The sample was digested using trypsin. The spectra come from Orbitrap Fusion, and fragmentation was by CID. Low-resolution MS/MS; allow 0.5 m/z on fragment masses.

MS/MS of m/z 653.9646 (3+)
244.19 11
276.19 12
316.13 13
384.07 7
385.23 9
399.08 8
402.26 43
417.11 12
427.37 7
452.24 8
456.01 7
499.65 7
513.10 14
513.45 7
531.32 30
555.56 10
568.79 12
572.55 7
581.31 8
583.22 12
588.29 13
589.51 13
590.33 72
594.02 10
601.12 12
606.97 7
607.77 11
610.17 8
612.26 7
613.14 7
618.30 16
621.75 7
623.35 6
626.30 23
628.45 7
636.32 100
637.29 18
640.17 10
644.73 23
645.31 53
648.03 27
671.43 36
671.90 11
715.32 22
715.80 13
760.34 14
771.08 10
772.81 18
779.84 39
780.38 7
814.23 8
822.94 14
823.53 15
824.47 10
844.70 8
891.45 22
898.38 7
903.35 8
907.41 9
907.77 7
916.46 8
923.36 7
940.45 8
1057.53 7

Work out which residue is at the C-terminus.
Lysine, K.

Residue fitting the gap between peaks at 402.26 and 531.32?
Peak-to-peak difference 129.06; matches glutamate (E), residue mass 129.04.

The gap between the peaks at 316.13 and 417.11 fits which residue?
The difference is 100.98, which corresponds to threonine (T), residue mass 101.05.

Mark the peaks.
402.26 [y(4)]; 531.32 [y(5)]; 760.34 [y(8)]; 1057.53 [y(11)]; 607.77 [y(12)++]; 671.43 [y(13)++]; 822.94 [y(16)++]; 316.13 [b(3)]; 417.11 [b(4)]; 903.35 [b(8)]; 452.24 [b(8)++]; 715.32 [b(14)++]; 779.84 [b(15)++]; 385.23 [y(4)-NH3]; 399.08 [b(4)-H2O]; 771.08 [b(15)-H2O++]; 898.38 [b(18)-H2O++]; 648.03 [parent-H2O+++]

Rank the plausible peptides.
(+42.01)-SDATSDKRPAEGGDEPSAK
Estimated confidence: 0.99

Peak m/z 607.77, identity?
Assignment for m/z 607.77: y(12)++, i.e. the last 12 residues (RPAEGGDEPSAK), charge 2+.